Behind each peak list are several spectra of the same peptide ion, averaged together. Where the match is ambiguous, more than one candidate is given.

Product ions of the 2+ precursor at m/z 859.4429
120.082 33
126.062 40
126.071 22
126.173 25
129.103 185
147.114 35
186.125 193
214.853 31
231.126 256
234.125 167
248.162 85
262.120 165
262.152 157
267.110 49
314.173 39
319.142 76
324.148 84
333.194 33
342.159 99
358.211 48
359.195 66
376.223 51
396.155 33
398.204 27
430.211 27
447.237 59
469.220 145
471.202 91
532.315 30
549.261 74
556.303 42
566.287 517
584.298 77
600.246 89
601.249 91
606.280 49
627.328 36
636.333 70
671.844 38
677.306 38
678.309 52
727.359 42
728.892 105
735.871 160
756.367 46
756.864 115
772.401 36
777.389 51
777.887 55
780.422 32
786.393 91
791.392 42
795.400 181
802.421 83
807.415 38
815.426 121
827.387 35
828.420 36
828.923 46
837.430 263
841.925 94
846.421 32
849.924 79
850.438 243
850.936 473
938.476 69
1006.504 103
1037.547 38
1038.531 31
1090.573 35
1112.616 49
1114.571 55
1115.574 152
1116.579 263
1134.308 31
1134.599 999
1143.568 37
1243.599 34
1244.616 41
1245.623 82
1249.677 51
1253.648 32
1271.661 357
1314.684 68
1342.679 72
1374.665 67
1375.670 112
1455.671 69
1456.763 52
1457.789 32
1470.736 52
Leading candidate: NFGKHPVTPWGVQTK with a sodium ion in place of a proton (+21.982 Da) (unlocalised)
Confidence: 99%
Species: Escherichia coli
Fragment assignments: y(10)+ at 1134.599, b(5)-H2O+ at 566.287, parent-NH3++ at 850.936, y(11)+ at 1271.661, y(10)-H2O+ at 1116.579, y(7)+ at 837.430, parent-H2O++ at 850.438, int GK at 186.125, a(2)+ at 234.125, b(2)+ at 262.120, y(13)++ at 728.892, y(14)++ at 802.421, b(5)+ at 584.298, b(3)+ at 319.142, y(11)++ at 636.333, y(8)+ at 938.476, b(4)+ at 447.237, a(5)+ at 556.303, y(9)+ at 1037.547, y(11)-H2O++ at 627.328, imm. F at 120.082, int FGK at 333.194, b(7)+ at 780.422, y(11)-H2O+ at 1253.648, y(3)+ at 398.204, b(4)-NH3+ at 430.211

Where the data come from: Sampled organism(s): Escherichia coli. Frag. method: HCD.